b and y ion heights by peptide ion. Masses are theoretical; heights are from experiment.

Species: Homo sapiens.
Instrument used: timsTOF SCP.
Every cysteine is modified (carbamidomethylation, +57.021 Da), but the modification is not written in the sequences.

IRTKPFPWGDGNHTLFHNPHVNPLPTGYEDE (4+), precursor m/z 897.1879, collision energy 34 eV
263.087(0.98) "y2",
392.130(0.68) "y3",
555.193(0.66) "y4",
743.456(0.46) "b6",
810.315(1.00) "y7",
934.484(0.75) "b16^2"

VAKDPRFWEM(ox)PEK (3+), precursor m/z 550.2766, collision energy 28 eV
276.155(0.63) "y2",
299.208(1.00) "b3",
373.208(0.32) "y3",
414.235(0.38) "b4",
520.244(0.63) "y4",
618.298(0.95) "y9^2",
649.286(0.46) "y5",
739.858(0.60) "y11^2",
775.377(0.60) "y12^2"

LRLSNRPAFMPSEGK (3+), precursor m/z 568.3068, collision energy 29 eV
333.177(0.48) "y3",
420.209(0.50) "y4",
528.309(0.66) "b9^2",
584.351(0.59) "b5",
593.829(1.00) "b10^2",
648.302(0.59) "y6",
660.822(0.95) "y12^2",
685.872(0.65) "b12^2",
717.364(0.81) "y13^2",
750.393(0.64) "b13^2",
963.460(0.45) "y9"

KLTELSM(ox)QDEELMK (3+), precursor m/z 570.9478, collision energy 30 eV
343.234(0.58) "b3",
391.237(0.67) "y3",
472.277(0.82) "b4",
520.225(1.00) "y8^2",
585.361(0.41) "b5",
649.323(0.30) "y5",
672.393(0.47) "b6",
764.349(0.79) "y6",
892.408(0.29) "y7",
947.487(0.39) "b8"

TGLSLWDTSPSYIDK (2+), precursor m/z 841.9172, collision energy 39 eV
272.160(0.88) "b3",
359.193(1.00) "b4",
375.224(0.92) "y3",
472.277(0.96) "b5",
625.319(0.73) "y5",
658.356(0.75) "b6",
722.372(0.53) "y6",
809.404(0.51) "y7",
910.452(0.71) "y8",
961.463(0.57) "b9",
1025.479(0.22) "y9",
1211.558(0.08) "y10"

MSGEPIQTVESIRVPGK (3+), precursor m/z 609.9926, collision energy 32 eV
301.187(0.73) "y3",
405.144(0.83) "b4",
556.357(0.46) "y5",
607.349(0.56) "y11^2",
669.441(0.88) "y6",
712.417(0.63) "y13^2",
756.473(0.77) "y7",
848.965(1.00) "y16^2",
885.515(0.86) "y8",
1085.631(0.60) "y10"

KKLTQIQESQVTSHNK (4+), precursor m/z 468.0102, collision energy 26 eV
261.156(0.89) "y2",
370.281(0.38) "b3",
398.215(0.69) "y3",
420.769(0.62) "b7^2",
450.730(0.62) "y8^2",
471.329(0.44) "b4",
485.247(0.28) "y4",
515.252(0.77) "y9^2",
528.806(0.77) "b9^2",
586.294(0.52) "y5",
592.835(1.00) "b10^2",
599.388(0.38) "b5",
685.363(0.06) "y6",
712.472(0.15) "b6",
813.421(0.35) "y7",
840.530(0.24) "b7",
900.453(0.26) "y8",
1029.496(0.28) "y9"

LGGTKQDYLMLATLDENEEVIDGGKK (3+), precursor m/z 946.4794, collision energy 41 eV
332.229(0.35) "y3",
617.362(0.83) "y6",
716.430(1.00) "y7",
863.426(0.18) "b8",
1061.504(0.75) "b19^2",
1546.760(0.76) "y14"

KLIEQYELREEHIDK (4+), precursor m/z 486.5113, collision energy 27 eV
262.140(0.85) "y2",
355.270(0.82) "b3",
375.224(0.48) "y3",
463.738(0.71) "y7^2",
484.313(0.60) "b4",
512.283(0.55) "y4",
520.280(1.00) "y8^2",
584.801(0.73) "y9^2",
587.335(0.69) "b9^2",
666.333(0.89) "y10^2",
730.362(0.79) "y11^2",
784.907(0.53) "b12^2",
794.884(0.99) "y12^2",
841.449(0.50) "b13^2",
904.477(0.27) "b7"

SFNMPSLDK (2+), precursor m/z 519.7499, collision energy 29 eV
235.108(0.49) "b2",
262.140(0.62) "y2",
375.224(0.58) "y3",
462.256(0.23) "y4",
559.309(1.00) "y5",
690.349(0.39) "y6",
804.392(0.30) "y7"

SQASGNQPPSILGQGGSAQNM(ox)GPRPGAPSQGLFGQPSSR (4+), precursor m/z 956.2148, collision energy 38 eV
446.238(0.42) "y8^2",
545.231(0.62) "b6",
574.294(0.64) "y5",
631.316(0.64) "y6",
673.290(1.00) "b7",
778.384(0.45) "y7",
1067.512(0.48) "b11",
1093.032(0.56) "y21^2",
1200.577(0.49) "y24^2",
1260.633(0.65) "y12",
1321.628(0.62) "y27^2"

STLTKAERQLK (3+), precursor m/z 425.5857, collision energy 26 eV
302.171(0.54) "b3",
372.722(0.37) "y6^2",
436.769(1.00) "y7^2",
444.251(0.07) "b8^2",
487.293(0.40) "y8^2",
508.280(0.35) "b9^2",
543.835(0.87) "y9^2",
544.357(0.22) "y4",
594.359(0.31) "y10^2",
673.399(0.38) "y5",
744.436(0.37) "y6",
872.531(0.22) "y7",
973.579(0.28) "y8"

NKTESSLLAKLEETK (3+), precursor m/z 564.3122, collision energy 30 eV
310.169(0.66) "y5^2",
506.246(0.66) "y4",
609.851(0.79) "y11^2",
619.330(0.51) "y5",
647.299(0.59) "b6",
657.867(1.00) "b12^2",
674.372(0.51) "y12^2",
724.896(0.38) "y13^2",
747.425(0.62) "y6",
818.462(0.43) "y7",
931.546(0.06) "y8",
1044.630(0.06) "y9",
1072.600(0.39) "b10",
1131.662(0.06) "y10"